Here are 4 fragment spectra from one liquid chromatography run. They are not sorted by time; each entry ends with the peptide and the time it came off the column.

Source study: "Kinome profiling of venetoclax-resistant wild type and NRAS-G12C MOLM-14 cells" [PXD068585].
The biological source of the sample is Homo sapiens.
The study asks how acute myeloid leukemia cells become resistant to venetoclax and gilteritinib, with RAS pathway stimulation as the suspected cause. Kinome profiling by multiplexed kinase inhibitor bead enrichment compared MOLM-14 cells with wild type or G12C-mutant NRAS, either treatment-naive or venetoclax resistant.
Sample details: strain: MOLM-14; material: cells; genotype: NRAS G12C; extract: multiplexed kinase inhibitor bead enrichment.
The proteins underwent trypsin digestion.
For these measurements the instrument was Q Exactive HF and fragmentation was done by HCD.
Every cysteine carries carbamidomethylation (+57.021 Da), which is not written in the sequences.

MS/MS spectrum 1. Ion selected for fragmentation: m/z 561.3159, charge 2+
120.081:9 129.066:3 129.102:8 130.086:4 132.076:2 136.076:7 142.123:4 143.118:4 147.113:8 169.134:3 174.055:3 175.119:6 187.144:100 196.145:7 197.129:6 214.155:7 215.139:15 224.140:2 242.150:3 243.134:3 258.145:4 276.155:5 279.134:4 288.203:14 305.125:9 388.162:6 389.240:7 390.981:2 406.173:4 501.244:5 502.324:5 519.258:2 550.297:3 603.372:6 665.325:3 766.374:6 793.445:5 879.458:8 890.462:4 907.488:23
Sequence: TINW[Trp->Kynurenin]TLLEK [probable, 90%]
Assigned peaks: y1-18 = 129.102 | y1-17 = 130.086 | y1 = 147.113 | a2 = 187.144 | b2-18 = 197.129 | b2 = 215.139 | int LE = 243.134 | y2-18 = 258.145 | y2 = 276.155 | int NW[Trp->Kynurenin] = 305.125 | int NW[Trp->Kynurenin]T-18 = 388.162 | y3 = 389.240 | int NW[Trp->Kynurenin]T = 406.173 | b4-18 = 501.244 | y4 = 502.324 | b4 = 519.258 | y5 = 603.372 | y6 = 793.445 | y7-17 = 890.462 | y7 = 907.488
RT: 100.3 min

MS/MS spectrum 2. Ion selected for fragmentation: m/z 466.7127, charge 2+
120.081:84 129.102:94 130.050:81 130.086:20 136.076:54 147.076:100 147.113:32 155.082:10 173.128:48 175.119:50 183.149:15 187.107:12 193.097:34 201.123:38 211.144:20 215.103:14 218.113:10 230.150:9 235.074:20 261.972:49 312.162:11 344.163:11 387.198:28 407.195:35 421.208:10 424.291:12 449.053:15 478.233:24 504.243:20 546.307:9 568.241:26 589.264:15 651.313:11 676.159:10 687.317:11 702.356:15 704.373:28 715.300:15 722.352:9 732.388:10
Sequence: KYEM[Oxidation]FAQ [secure, 98%]
Assigned peaks: imm. F = 120.081 | y1-17 = 130.050 | imm. Y = 136.076 | y1 = 147.076 | y2 = 218.113 | b3 = 421.208 | b4-64 = 504.243 | b4 = 568.241 | b5-64 = 651.313 | b6-64 = 722.352
RT: 34.1 min

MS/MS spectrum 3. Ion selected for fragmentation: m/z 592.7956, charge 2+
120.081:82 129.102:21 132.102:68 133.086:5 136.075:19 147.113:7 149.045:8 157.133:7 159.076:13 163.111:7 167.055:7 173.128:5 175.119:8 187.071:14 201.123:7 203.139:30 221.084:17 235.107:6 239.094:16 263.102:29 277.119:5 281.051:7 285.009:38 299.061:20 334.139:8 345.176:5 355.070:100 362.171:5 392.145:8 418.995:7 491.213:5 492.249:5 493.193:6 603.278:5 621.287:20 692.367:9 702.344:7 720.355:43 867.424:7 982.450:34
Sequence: KTDFEVFDAL [secure, 99%]
Assigned peaks: imm. F = 120.081 | y1 = 132.102 | int DA-28 = 159.076 | int DA = 187.071 | y2 = 203.139 | int DF-28 = 235.107 | int DF = 263.102 | int FE = 277.119 | int FDA = 334.139 | b3 = 345.176 | int VFD = 362.171 | int DFE = 392.145 | int DFEV = 491.213 | b4 = 492.249 | int TDFE = 493.193 | b5-18 = 603.278 | b5 = 621.287 | b6-18 = 702.344 | b6 = 720.355 | b7 = 867.424 | b8 = 982.450
RT: 116.8 min

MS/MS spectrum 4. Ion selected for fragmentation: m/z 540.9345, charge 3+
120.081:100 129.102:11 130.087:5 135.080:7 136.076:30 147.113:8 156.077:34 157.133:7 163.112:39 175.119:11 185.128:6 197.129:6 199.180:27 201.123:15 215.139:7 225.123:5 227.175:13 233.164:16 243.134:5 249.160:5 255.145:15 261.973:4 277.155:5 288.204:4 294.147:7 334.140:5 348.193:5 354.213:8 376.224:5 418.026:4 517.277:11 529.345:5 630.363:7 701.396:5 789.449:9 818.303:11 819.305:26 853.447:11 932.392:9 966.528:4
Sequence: IENSAEEFALYVVH [secure, 99%]
Assigned peaks: imm. F = 120.081 | imm. Y = 136.076 | y1 = 156.077 | int AL-28 = 157.133 | int AL = 185.128 | a2 = 215.139 | b2-18 = 225.123 | b2 = 243.134 | int LY-28 = 249.160 | y2 = 255.145 | int LY = 277.155 | int ALY = 348.193 | y3 = 354.213 | int LYV = 376.224 | y4 = 517.277 | y5 = 630.363 | y6 = 701.396
RT: 117.2 min